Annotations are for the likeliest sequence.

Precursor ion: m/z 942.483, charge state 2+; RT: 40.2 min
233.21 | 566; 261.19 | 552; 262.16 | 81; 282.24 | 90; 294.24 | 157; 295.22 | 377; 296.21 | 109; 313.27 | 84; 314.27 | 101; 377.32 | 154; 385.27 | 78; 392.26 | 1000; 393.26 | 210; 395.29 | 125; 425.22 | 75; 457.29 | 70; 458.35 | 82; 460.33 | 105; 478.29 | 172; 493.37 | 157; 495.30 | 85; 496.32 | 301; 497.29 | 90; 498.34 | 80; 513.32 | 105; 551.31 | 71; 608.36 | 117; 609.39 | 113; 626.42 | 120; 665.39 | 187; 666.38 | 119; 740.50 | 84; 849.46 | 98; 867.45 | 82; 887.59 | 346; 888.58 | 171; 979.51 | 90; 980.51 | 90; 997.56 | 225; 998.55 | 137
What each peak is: 295.22 = y2 | 313.27 = b3 | 392.26 = y3 | 393.26 = y3 M+1 | 425.22 = b4-NH3 | 493.37 = y4 | 495.30 = b5-H2O | 496.32 = b5-NH3 | 497.29 = b5-NH3 M+1 | 513.32 = b5 | 608.36 = b6-H2O | 626.42 = b6 | 665.39 = b7-H2O | 740.50 = b8 | 887.59 = y8 | 888.58 = y8 M+1 | 979.51 = b10-H2O | 980.51 = b10-NH3 | 997.56 = b10 | 998.55 = b10 M+1
Rank 1: QALEALGGPC[+57.0215]PPVTTPYI
Chance of being right: 0.90
Competing matches: none found
Formula: C85H134N20O26S
Calculated monoisotopic mass: 1882.9499 Da
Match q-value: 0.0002
Observed mass: 1882.951 Da

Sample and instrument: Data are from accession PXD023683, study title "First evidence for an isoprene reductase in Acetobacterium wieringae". The digesting enzyme was trypsin. Peptides were fragmented with HCD and the spectra were recorded on Orbitrap Fusion Lumos. Low-resolution MS/MS; allow 0.5 m/z on fragment masses.